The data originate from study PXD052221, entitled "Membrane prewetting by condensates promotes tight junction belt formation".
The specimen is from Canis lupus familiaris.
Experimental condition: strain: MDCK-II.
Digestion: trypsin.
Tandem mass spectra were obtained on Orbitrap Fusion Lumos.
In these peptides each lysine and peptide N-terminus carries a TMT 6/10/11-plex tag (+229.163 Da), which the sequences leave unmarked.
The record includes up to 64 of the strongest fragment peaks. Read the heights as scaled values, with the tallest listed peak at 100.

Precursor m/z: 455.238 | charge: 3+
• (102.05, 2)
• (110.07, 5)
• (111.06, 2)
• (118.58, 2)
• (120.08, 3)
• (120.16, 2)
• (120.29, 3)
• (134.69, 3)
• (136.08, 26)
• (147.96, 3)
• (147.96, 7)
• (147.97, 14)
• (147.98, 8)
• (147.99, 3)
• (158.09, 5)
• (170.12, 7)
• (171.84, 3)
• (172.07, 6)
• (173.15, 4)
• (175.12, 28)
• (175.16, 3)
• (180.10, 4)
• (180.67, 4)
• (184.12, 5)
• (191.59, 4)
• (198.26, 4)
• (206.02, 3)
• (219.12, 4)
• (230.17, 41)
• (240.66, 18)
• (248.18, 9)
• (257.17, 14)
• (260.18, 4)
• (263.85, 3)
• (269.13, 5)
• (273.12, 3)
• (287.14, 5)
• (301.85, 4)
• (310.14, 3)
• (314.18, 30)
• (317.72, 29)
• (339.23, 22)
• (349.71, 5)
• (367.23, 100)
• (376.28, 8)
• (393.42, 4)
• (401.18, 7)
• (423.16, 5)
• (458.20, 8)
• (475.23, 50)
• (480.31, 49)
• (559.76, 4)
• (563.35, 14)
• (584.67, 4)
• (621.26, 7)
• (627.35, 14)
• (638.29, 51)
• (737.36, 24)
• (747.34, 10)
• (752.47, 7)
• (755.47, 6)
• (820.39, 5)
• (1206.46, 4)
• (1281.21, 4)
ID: HLM[Oxidation]VYGNER (confident)
Chemical formula: C56[13C]4H95N16[15N]O17S
Share of listed intensity explained: 70%
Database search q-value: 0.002
Protein's organism: Canis lupus
Observed mass: 1362.692 Da
Termini: one end was not made by the enzyme
Order not shown by the fragments: G6-E8
Fragment matches:
  102.05 Imm-E
  110.07 Imm-H
  136.08 Imm-Y
  158.09 y1-NH3
  172.07 int(GN)
  175.12 y1
  184.12 b1²⁺
  230.17 whole tag
  240.66 b2²⁺
  287.14 y2-NH3
  314.18 b3²⁺
  339.23 a1
  367.23 b1
  401.18 y3-NH3
  458.20 y4-NH3
  475.23 y4
  480.31 b2
  563.35 b3-CH4SO
  621.26 y5-NH3
  627.35 b3
  638.29 y5
  737.36 y6
  820.39 y7-CH4SO